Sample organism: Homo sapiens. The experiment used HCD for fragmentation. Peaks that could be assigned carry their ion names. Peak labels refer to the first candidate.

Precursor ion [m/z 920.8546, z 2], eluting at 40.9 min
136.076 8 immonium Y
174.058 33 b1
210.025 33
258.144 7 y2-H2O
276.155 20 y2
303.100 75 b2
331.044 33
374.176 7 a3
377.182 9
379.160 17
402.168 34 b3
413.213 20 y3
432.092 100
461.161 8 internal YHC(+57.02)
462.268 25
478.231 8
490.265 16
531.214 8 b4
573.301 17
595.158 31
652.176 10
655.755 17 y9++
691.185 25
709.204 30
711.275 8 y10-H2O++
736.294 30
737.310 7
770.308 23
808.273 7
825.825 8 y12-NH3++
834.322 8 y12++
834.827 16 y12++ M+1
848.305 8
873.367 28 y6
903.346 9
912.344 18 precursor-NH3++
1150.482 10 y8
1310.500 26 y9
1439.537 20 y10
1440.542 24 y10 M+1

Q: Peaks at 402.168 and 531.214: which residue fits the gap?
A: The spacing of 129.046 matches glutamate (E), whose residue mass is 129.043.

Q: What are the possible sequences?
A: (+42.01)-MEVEC(+57.02)NYHC(+57.02)YHEK (near certain)

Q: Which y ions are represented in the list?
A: y2, y3, y6, y8, y9, y10 and y12.

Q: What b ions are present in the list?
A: b1, b2, b3 and b4.